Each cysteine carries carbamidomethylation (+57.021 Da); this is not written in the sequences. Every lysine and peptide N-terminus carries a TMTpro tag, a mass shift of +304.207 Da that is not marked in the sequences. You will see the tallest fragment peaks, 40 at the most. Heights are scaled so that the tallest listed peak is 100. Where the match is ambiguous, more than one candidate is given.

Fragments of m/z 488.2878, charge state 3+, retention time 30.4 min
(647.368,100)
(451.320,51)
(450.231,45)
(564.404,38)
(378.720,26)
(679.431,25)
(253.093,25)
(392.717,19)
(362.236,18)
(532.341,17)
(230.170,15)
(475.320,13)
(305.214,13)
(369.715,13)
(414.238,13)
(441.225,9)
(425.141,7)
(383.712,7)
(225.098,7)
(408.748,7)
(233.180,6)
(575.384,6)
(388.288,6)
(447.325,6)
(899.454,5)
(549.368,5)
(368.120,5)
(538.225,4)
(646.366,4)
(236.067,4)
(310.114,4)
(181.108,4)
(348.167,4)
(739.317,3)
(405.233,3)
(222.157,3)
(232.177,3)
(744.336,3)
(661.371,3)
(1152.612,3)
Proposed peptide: GLGDHDLK
How sure: 99%
Other possibilities: none found
Modifications: only the fixed ones
Monoisotopic mass: 1461.8437 Da
Precursor error: -1.4 ppm
Intensity explained: 76%
Cleavages seen: 7 of 7
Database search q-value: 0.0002
Protein's organism: Rattus norvegicus
Order taken from the database: none
Interpreted peaks: 225.098 internal DH-CO | 253.093 internal DH | 305.214 whole tag | 310.114 internal GDH | 362.236 b1 | 368.120 internal DHD | 383.712 b5-H2O²⁺ | 392.717 b5²⁺ | 408.748 y4²⁺ | 425.141 internal GDHD | 441.225 b6-H2O²⁺ | 447.325 a2 | 450.231 b6²⁺ | 451.320 y1 | 475.320 b2 | 532.341 b3 | 564.404 y2 | 647.368 b4 | 679.431 y3 | 899.454 b6

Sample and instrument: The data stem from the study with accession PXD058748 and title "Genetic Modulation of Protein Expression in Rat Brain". The sample analysed here came from Rattus norvegicus. Experimental condition: material: whole brain. Cleaved with trypsin. Tandem mass spectra were obtained on Orbitrap Fusion by means of HCD fragmentation.